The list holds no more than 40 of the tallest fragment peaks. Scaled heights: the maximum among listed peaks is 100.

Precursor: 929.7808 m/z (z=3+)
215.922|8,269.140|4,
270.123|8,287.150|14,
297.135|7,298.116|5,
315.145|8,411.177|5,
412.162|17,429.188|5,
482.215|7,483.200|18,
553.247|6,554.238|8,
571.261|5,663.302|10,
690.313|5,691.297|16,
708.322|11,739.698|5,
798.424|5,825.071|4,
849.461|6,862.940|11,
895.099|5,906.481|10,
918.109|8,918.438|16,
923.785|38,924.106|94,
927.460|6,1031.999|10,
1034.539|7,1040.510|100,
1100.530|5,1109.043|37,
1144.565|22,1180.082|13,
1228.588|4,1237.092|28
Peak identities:
287.150 → a2
297.135 → b2-H2O
298.116 → b2-NH3
315.145 → b2
411.177 → b3-H2O
412.162 → b3-NH3
429.188 → b3
482.215 → b4-H2O
483.200 → b4-NH3
553.247 → b5-H2O
554.238 → b5-NH3
571.261 → b5
690.313 → b6-H2O
691.297 → b6-NH3
708.322 → b6
798.424 → y14^2+
825.071 → y22^3+
849.461 → y8
862.940 → y15^2+
906.481 → y9
923.785 → parent-H2O^3+
924.106 → parent-NH3^3+
927.460 → y16^2+
1031.999 → y18-NH3^2+
1034.539 → y10
1040.510 → y18^2+
1100.530 → y19-NH3^2+
1109.043 → y19^2+
1144.565 → y20^2+
1180.082 → y21^2+
1228.588 → y22-NH3^2+
1237.092 → y22^2+
Best hit: QWNAAHPEEEREYIQGPGAAYKRS
Conf.: highly likely
Runners-up: none
Mods: none
Elemental formula: C122H179N37O39
Mass error: +1.6 ppm
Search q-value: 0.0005
Order taken from the database: Q1-W2, P7-E8, R11-I14, P17-S24

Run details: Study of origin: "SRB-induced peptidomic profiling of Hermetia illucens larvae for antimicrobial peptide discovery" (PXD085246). The sample comes from Hermetia illucens. Experimental condition: material: whole larvae; time: fifth-instar larvae, 24 h after challenge; treatment: untreated control; extract: 8 M urea lysate, ultrafiltration filtrate (peptides). The spectra come from peptides that were not subjected to protease digestion. Acquisition details: instrument Q Exactive HF-X, fragmentation HCD.